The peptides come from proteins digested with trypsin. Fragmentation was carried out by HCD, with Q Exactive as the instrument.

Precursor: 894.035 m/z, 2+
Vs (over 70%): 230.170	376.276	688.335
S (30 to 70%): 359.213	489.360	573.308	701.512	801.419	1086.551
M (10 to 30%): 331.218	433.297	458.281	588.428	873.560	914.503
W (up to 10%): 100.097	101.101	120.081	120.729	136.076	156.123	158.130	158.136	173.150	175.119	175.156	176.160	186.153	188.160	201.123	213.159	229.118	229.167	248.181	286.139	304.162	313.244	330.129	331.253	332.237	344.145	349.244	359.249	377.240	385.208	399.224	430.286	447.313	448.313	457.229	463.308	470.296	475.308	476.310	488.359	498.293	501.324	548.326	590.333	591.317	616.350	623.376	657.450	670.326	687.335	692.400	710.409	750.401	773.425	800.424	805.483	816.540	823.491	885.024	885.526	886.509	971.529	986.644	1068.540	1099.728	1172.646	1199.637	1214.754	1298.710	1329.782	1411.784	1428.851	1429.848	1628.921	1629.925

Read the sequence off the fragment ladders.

Precursor: m/z 894.035; charge: 2+; neutral mass: 1786.055 Da.

With water plus a proton (19.018) as the starting point, the y ladder from the C-terminus reads:
y1 376.276: +357.258 = K(+229.16)
y2 489.360: +113.084 = L/I
y3 588.428: +99.068 = V
y4 701.512: +113.084 = L/I
y5 816.540: +115.028 = D
y6 873.560: +57.020 = G
y7 986.644: +113.084 = L/I
y8 1099.728: +113.084 = L/I
y9 1214.754: +115.026 = D
y10 1329.782: +115.028 = D
y11 1428.851: +99.069 = V
Final y -> MH+: 358.21 = E with the terminal +229.16

b series, N-terminal residue first, counted from a proton (1.007):
b1 359.213: +358.206 = E with the terminal +229.16
b2 458.281: +99.068 = V
b3 573.308: +115.027 = D
b4 688.335: +115.027 = D
b5 801.419: +113.084 = L/I
b6 914.503: +113.084 = L/I
b7 971.529: +57.026 = G
b8 1086.551: +115.022 = D
b9 1199.637: +113.086 = L/I
b10 1298.710: +99.073 = V
b11 1411.784: +113.074 = L/I
Final b -> MH+ less water: 357.27 = K(+229.16)

The matching peptide is [TMT6plex]-EVDDLIGDIVLK[TMT6plex]; 1786.049 Da is its calculated mass. Telling L from I takes more than these masses.

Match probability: 0.99
Matched peaks:
  376.28 y1
  489.36 y2
  588.43 y3
  701.51 y4
  816.54 y5
  873.56 y6
  986.64 y7
  1099.73 y8
  1214.75 y9
  1329.78 y10
  1428.85 y11
  359.21 b1
  458.28 b2
  573.31 b3
  688.34 b4
  801.42 b5
  914.50 b6
  971.53 b7
  1086.55 b8
  1199.64 b9
  1298.71 b10
  1411.78 b11
  359.25 y1-NH3
  670.33 b4-H2O
  1068.54 b8-H2O
  331.22 a1
  430.29 a2
  773.43 a5
  886.51 a6
  885.02 p-H2O++
  885.53 p-NH3++
  201.12 DL-CO internal
  213.16 IV internal
  229.12 DL internal
  286.14 IGD internal
  330.13 VDD internal
  344.15 DDL internal
  385.21 GDIV internal
  399.22 DLIG internal
  457.23 DDLI internal
  230.17 intact tag
  1429.85 y11 13C